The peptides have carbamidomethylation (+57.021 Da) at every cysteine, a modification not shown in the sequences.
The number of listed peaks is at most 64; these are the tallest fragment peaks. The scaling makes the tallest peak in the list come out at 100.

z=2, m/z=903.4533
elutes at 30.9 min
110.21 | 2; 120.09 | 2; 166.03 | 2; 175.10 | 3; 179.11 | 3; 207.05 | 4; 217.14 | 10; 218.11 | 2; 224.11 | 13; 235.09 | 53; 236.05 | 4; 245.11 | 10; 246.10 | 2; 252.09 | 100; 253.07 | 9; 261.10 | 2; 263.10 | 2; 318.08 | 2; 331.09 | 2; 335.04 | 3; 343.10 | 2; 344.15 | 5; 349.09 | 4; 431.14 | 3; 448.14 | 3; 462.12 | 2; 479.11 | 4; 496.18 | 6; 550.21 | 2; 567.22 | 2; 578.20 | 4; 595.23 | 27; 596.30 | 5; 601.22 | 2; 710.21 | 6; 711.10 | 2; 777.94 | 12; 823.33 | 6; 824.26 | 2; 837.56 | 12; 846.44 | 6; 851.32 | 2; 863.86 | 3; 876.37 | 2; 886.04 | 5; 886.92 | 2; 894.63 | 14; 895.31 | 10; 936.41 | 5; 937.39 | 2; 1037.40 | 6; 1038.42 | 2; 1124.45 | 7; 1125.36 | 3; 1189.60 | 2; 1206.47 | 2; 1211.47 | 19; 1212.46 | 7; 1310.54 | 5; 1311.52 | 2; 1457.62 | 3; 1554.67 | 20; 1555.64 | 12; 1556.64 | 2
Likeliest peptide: NHPFVSSTLLDFLCR
Chance of being right: 99%
Modified residues: only the fixed ones; Molecular formula: C81H124N22O23S; Share of listed intensity explained: 79%; Backbone bonds with an ion: 12 of 14; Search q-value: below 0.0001; Organism: Drosophila melanogaster
Fragment matches:
  252.09 b2
  235.09 b2-NH3
  595.23 y4 or b5
  1554.67 y13
  1211.47 y10 or b11
  894.63 precursor-H2O^2
  224.11 a2
  777.94 y13^2
  1555.64 y13+i
  837.56 y14-H2O^2
  895.31 precursor-NH3^2
  1124.45 y9
  1037.40 y8
  710.21 y5
  823.33 y6
  846.44 y14^2
  496.18 b4
  1310.54 y11
  936.41 y7
  349.09 b3
  479.11 b4-NH3
  1125.36 y9+i
  175.10 y1
  448.14 y3
  431.14 y3-NH3
  1457.62 y12
  335.04 y2
  937.39 y7+i
  1038.42 y8+i
  120.09 F immonium
  824.26 y6+i
  711.10 y5+i
  1311.52 y11+i
  567.22 a5
  331.09 b3-H2O

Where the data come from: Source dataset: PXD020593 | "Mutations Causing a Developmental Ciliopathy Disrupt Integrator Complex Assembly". Species listed for the study: Drosophila melanogaster and Homo sapiens. The sample: strain: S2. enzyme=trypsin. Instrument = Orbitrap Fusion. Fragment m/z values are accurate only to about 0.5.